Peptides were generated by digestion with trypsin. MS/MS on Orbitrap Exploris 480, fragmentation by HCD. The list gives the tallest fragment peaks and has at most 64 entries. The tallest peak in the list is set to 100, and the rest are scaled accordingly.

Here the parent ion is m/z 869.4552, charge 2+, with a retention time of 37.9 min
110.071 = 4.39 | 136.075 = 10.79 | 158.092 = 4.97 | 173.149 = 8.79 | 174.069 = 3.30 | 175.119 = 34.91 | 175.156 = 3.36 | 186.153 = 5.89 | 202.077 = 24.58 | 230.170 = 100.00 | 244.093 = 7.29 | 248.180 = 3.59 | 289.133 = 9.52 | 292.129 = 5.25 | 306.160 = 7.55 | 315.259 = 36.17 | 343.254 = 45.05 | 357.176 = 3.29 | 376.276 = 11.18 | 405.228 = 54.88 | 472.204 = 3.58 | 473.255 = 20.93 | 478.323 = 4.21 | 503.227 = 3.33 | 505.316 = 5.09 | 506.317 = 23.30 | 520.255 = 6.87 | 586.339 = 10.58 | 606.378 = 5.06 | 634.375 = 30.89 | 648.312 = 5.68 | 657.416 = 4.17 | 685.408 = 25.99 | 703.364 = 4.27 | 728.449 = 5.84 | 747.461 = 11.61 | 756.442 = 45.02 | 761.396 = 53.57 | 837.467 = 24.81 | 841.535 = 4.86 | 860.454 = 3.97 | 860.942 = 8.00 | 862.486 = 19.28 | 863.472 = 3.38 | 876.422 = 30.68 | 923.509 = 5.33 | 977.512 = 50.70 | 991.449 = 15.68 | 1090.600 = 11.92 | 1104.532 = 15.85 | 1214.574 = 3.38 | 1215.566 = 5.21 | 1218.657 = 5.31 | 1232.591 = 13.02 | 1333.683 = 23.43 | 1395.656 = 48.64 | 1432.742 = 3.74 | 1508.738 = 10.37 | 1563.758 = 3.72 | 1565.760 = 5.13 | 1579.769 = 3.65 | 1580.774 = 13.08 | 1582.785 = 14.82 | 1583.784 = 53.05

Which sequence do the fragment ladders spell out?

Precursor (2+) at m/z 869.4552: neutral mass 1736.896 Da.

y ladder (C-terminus first), start = water + proton (19.018):
y1 175.119: +156.101 = R
y2 306.160: +131.041 = M
y3 405.228: +99.068 = V
y4 520.255: +115.027 = D
y5 648.312: +128.057 = Q
y6 761.396: +113.084 = L/I
y7 876.422: +115.026 = D
y8 991.449: +115.027 = D
y9 1104.532: +113.083 = L/I
y10 1232.591: +128.059 = Q
y11 1395.656: +163.065 = Y
Between the last y ion and the whole peptide (MH+): 342.25 = L/I with the terminal +229.16

With a proton (1.007) as the starting point, the b ladder from the N-terminus reads:
b1 343.254: +342.247 = L/I with the terminal +229.16
b2 506.317: +163.063 = Y
b3 634.375: +128.058 = Q
b4 747.461: +113.086 = L/I
b5 862.486: +115.025 = D
b6 977.512: +115.026 = D
b7 1090.600: +113.088 = L/I
b8 1218.657: +128.057 = Q
b9 1333.683: +115.026 = D
b10 1432.742: +99.059 = V
MH+ less water exceeds the last b ion by 287.15, corresponding to a gap (could be M + R, in either order)

The assignment is (tmt)-IYQIDDIQDVMR, and calculation gives its mass as 1736.897 Da. The masses do not tell L from I, so that choice is not read from the ladders.

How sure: 99%
Peak assignments: 136.08 (imm(Y)), 158.09 (y1-NH3+), 175.12 (y1+), 230.17 (intact tag), 244.09 (QD internal), 289.13 (y2-NH3+), 292.13 (YQ internal), 306.16 (y2+), 315.26 (a1+), 343.25 (b1+), 357.18 (QID internal), 405.23 (y3+), 472.20 (QIDD internal), 478.32 (a2+), 503.23 (y4-NH3+), 506.32 (b2+), 520.26 (y4+), 606.38 (a3+), 634.38 (b3+), 648.31 (y5+), 747.46 (b4+), 761.40 (y6+), 860.45 (parent-H2O++), 860.94 (parent-NH3++), 862.49 (b5+), 876.42 (y7+), 977.51 (b6+), 991.45 (y8+), 1090.60 (b7+), 1104.53 (y9+), 1214.57 (y10-H2O+), 1215.57 (y10-NH3+), 1218.66 (b8+), 1232.59 (y10+), 1333.68 (b9+), 1395.66 (y11+), 1432.74 (b10+)